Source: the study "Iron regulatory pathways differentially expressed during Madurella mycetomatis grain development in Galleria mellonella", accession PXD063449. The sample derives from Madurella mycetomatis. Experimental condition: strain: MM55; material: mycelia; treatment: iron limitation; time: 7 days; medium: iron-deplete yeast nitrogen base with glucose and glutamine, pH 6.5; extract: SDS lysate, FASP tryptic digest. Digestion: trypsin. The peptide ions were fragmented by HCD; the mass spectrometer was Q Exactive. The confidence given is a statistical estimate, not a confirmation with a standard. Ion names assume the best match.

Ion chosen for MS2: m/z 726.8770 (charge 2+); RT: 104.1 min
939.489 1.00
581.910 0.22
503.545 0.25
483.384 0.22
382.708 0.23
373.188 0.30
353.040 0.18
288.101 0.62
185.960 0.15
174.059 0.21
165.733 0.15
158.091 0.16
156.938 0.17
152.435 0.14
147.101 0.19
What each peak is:
mz,ion
939.49,y8
174.06,b1 +(+42.01)-M
288.10,b2 +N
158.09,y1-NH3
373.19,a3
Peptide matches:
1) (+42.01)-MNIIYSTVNSLR, 0.90
PTMs: acetylation on the N-terminus | Formula: C63H105N17O20S | Calculated mass: 1451.7443 Da | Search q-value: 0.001 | Source protein: Autophagy-related protein 3 (MMYC01_200834, A0A175WGD4) | Organism: Madurella mycetomatis | Precursor neutral mass: 1451.739 Da | Residues the ladder does not order: Y5-R12